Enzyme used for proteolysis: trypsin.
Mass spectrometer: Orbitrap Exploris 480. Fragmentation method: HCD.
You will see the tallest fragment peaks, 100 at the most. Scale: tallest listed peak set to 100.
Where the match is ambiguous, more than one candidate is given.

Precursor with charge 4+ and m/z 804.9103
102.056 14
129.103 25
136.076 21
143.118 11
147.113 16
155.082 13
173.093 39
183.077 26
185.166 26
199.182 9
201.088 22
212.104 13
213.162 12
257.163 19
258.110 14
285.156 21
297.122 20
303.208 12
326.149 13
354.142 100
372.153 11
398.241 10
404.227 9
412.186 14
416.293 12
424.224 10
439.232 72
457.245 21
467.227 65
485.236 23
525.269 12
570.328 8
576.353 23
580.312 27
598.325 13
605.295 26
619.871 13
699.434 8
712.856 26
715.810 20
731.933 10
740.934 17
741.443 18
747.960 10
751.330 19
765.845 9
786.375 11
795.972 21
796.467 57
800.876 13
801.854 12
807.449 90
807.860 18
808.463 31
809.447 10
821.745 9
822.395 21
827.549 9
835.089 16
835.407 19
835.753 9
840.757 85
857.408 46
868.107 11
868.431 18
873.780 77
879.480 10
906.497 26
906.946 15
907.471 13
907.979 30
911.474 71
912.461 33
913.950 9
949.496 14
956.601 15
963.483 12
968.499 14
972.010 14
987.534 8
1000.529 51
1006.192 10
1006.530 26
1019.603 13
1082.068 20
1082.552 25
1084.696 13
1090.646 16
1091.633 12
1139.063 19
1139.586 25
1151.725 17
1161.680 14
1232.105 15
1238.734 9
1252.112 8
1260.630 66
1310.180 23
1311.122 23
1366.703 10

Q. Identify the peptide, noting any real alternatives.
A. EAGGGIIVGGENYGQGSSREHAALVPMYLGVK
Chance of being right: 99%
Alternatives: -

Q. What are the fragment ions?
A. 102.056 [a1] | 129.103 [y1-H2O] | 136.076 [immonium Y] | 147.113 [y1] | 173.093 [a2] | 183.077 [b2-H2O] | 185.166 [int IV-CO] | 201.088 [b2] | 213.162 [int IV] | 258.110 [b3] | 285.156 [int GGGI] | 297.122 [b4-H2O] | 303.208 [y3] | 354.142 [b5-H2O] | 372.153 [b5] | 404.227 [y7^2+] | 416.293 [y4] | 457.245 [a6] | 467.227 [b6-H2O] | 485.236 [b6] | 570.328 [a7] | 580.312 [b7-H2O] | 598.325 [b7] | 807.449 [y7] | 821.745 [y23^3+] | 840.757 [y24^3+] | 873.780 [y25^3+] | 879.480 [y16^2+] | 907.979 [y17^2+] | 911.474 [y26^3+] | 972.010 [y18^2+] | 1000.529 [y19^2+] | 1006.192 [y30^3+] | 1006.530 [y30^3+ isotope] | 1019.603 [y9] | 1082.068 [y20^2+] | 1090.646 [y10] | 1139.063 [y21^2+] | 1161.680 [y11] | 1232.105 [y23^2+] | 1252.112 [y24-NH3^2+] | 1260.630 [y24^2+] | 1310.180 [y25^2+] | 1311.122 [b27-NH3^2+] | 1366.703 [y26^2+]

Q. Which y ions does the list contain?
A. y1, y3, y4, y7, y9, y10, y11, y16, y17, y18, y19, y20, y21, y23, y24, y25, y26 and y30.